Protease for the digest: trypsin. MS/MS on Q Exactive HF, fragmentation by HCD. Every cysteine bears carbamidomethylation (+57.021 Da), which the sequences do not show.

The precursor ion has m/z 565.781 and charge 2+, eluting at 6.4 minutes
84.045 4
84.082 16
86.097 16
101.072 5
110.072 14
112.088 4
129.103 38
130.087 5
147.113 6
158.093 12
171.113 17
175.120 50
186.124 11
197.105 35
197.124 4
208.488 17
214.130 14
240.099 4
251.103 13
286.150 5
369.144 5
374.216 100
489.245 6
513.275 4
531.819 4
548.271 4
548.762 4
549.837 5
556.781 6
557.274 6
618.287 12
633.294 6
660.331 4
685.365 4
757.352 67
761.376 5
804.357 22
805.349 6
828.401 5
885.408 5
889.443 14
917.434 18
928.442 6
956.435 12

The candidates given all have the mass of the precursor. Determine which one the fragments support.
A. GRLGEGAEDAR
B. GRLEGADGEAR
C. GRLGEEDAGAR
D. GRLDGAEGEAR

Option C. Match counts for b and y ions: 8 for A, 8 for B, 11 for C and 6 for D.

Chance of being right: 0.99
Identified fragments:
  84.045 imm. E-H2O
  86.097 imm. L/I
  112.088 imm. R-NH3
  158.093 y_1-NH3
  171.113 internal LG
  175.120 y_1
  197.105 b_2-NH3
  214.130 b_2
  286.150 y_3-NH3
  374.216 y_4
  489.245 y_5
  513.275 b_5
  556.781 p-H2O++
  557.274 p-NH3++
  618.287 y_6
  757.352 b_7
  804.357 y_8
  885.408 b_9
  917.434 y_9
  956.435 b_10